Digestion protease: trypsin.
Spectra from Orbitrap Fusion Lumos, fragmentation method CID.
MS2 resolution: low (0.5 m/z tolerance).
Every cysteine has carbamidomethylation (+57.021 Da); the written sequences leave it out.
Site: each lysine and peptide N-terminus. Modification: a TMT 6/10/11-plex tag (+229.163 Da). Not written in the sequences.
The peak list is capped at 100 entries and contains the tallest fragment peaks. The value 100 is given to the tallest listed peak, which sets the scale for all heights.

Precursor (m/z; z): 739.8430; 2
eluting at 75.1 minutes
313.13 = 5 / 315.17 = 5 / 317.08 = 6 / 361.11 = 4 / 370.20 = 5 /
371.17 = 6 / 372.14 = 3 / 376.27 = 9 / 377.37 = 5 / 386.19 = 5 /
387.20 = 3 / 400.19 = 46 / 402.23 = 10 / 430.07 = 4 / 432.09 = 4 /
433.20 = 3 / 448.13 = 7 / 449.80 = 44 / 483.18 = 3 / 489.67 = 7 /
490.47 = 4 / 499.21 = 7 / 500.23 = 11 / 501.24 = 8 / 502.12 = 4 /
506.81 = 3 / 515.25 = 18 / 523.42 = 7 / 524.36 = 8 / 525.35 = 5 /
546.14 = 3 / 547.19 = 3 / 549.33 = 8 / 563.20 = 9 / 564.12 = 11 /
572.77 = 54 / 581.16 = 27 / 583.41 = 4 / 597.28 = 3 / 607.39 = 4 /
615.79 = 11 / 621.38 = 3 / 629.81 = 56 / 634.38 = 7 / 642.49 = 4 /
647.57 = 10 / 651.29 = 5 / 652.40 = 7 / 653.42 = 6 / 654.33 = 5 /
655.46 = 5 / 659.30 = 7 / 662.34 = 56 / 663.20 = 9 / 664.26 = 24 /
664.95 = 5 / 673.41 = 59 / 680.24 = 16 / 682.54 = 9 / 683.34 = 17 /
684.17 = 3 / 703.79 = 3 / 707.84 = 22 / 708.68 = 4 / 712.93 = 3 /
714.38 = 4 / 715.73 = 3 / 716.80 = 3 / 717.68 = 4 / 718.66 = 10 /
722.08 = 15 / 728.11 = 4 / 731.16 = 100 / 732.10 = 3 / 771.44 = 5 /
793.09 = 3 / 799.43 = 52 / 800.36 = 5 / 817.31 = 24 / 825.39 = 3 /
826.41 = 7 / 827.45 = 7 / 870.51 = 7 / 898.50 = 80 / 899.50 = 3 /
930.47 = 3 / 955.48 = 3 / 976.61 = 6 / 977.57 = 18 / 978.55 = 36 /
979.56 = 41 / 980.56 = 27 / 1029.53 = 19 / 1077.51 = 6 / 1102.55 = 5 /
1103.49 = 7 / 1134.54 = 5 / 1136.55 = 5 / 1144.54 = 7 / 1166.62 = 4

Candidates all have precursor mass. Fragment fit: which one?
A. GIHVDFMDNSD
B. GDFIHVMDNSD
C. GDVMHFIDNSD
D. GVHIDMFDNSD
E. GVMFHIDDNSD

B = GDFIHVMDNSD.

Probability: 99%
Fragment ions: 731.16 [precursor-H2O(2+)], 898.50 [b6], 673.41 [b10(2+)], 662.34 [b4], 629.81 [b9(2+)], 572.77 [b8(2+)], 799.43 [b5], 400.19 [b5(2+) or y7-H2O(2+)], 449.80 [b6(2+)], 581.16 [y5], 817.31 [y7], 1029.53 [b7], 515.25 [b7(2+)], 680.24 [y6], 564.12 [y5-NH3], 402.23 [b2], 563.20 [y5-H2O], 549.33 [b3], 1144.54 [b8], 634.38 [a4], 870.51 [a6], 317.08 [y3-H2O], 1077.51 [y9], 771.44 [a5], 432.09 [y4-H2O], 930.47 [y8], 899.50 [b6 isotope]